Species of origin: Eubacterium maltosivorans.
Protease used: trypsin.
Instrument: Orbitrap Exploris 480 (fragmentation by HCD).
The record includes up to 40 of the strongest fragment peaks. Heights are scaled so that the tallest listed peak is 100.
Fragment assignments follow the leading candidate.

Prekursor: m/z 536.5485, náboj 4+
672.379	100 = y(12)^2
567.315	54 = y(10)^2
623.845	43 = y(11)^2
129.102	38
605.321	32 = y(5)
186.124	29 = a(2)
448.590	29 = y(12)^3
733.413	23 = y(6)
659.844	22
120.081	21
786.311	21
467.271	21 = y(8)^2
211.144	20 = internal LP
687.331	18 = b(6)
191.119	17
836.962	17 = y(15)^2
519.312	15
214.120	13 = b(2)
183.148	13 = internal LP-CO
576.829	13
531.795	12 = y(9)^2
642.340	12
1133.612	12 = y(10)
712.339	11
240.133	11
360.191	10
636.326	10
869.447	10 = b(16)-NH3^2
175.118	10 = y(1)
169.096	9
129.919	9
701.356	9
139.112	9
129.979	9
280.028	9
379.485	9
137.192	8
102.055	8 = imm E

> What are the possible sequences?
NVEKSELPLAESLKDTITR [0.90]

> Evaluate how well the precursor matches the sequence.
Against the calculated m/z of 536.5456, the error is +5.4 ppm.

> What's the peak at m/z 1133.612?
mz=1133.612; ion=y(10); description=the last 10 residues (AESLKDTITR), charge 1+

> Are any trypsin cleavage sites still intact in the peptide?
The enzyme failed to cut after K4 and K14, giving a count of 2.